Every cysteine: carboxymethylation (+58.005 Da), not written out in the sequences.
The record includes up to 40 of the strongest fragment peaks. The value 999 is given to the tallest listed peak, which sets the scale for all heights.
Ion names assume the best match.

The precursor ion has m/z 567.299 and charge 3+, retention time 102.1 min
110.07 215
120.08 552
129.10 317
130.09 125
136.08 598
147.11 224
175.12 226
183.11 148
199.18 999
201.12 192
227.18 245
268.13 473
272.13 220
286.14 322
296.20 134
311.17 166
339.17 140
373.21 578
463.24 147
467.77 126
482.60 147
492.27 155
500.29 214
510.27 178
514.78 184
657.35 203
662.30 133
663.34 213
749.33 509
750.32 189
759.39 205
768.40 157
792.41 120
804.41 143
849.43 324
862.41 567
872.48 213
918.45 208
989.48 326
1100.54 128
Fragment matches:
147.11 y_1
373.21 y_3
510.27 y_4
657.35 y_5
804.41 y_6
918.45 y_7
989.48 y_8
227.18 b_2
129.10 y_1-H2O
130.09 y_1-NH3
492.27 y_4-H2O
1100.54 y_9-NH3
768.40 b_14-H2O^2
199.18 a_2
268.13 int(S(+27.99)LG-H2O)
286.14 int(S(+27.99)LG)
110.07 imm H
120.08 imm F
Interpretation: LLS(+27.99)LGAQANFFHPEK (35%); alternatively (+27.99)-LLSLGAQANFFHPEK (25%)
Localization is not certain.
Neutral mass: 1698.875 Da

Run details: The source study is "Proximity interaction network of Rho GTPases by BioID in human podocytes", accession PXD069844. The analysed material came from Homo sapiens. Recorded for this sample: material: immortalized podocytes, streptavidin pulldown; treatment: BioID bait Rac1; genotype: nucleotide-free mutant. Protease used: trypsin. The instrument in this experiment was Orbitrap Fusion.